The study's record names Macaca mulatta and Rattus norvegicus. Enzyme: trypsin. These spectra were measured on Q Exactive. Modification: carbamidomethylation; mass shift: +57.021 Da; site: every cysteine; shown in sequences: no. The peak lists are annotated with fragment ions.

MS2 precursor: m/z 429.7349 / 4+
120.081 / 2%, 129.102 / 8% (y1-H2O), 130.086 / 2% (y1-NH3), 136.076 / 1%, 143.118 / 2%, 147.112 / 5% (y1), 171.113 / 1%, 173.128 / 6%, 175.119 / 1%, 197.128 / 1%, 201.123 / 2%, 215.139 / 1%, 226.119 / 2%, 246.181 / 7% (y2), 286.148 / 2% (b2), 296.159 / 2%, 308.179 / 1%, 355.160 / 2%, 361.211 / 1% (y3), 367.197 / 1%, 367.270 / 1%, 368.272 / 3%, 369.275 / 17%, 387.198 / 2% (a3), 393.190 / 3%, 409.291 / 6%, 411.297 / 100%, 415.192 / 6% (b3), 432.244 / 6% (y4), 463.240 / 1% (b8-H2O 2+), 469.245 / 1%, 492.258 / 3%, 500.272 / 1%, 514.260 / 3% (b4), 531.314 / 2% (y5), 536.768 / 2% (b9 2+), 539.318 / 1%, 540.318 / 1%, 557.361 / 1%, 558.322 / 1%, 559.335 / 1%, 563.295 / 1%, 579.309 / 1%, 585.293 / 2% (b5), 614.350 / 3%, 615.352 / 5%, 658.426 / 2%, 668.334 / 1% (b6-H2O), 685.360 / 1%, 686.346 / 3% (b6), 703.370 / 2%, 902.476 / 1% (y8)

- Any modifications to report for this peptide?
  No modifications to list.

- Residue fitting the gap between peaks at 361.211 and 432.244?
  Observed 71.033, residue mass 71.037, matched to alanine (A).

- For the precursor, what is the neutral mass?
  Mass (neutral) 1714.910 Da, computed as (m/z − 1.00728) × 4.

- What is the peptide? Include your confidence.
  REEVATKEELVADVK
Posterior probability: 99%
Runners-up: -

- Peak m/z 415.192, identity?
  m/z 415.192 corresponds to b3, i.e. the first 3 residues (REE), charge 1+.

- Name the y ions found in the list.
  y1, y2, y3, y4, y5 and y8.

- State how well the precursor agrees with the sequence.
  The m/z should be 429.7348 in theory, so the error is +0.2 ppm.